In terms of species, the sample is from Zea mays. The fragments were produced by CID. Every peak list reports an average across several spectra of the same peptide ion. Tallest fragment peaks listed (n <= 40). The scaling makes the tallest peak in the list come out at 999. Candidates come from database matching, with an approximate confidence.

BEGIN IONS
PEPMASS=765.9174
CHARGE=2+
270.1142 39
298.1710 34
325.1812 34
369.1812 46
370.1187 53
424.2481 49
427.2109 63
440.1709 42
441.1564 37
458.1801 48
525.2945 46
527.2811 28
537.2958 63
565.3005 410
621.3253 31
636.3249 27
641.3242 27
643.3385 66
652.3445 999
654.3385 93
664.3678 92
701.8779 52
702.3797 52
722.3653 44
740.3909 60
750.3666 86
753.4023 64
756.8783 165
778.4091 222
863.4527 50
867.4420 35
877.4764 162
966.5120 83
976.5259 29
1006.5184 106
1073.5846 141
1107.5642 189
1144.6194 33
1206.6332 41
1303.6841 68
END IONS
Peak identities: 652.3445 is y13^2, 565.3005 is y6, 778.4091 is y8, 1107.5642 is y11, 877.4764 is y9, 1006.5184 is y10, 654.3385 is b7, 664.3678 is y7, 966.5120 is b10, 1303.6841 is y13, 643.3385 is y13-18^2, 753.4023 is b8, 427.2109 is int PVTE, 702.3797 is y14^2 iso1, 701.8779 is y14^2, 424.2481 is b5, 369.1812 is y4, 525.2945 is b6, 1206.6332 is y12, 270.1142 is y3, 867.4420 is b9, 325.1812 is b4, 298.1710 is int PVT, 1144.6194 is b12-18, 636.3249 is b7-18
Leading candidate: AGVPVTEVNVPVVGGH
Estimated confidence: confident, 99%
PTMs: none; Formula: C68H111N19O21; Share of listed intensity explained: 77%; Backbone bonds with an ion: 11 of 15; Order not shown by the fragments: A1-G2, P11-V12, G14-H16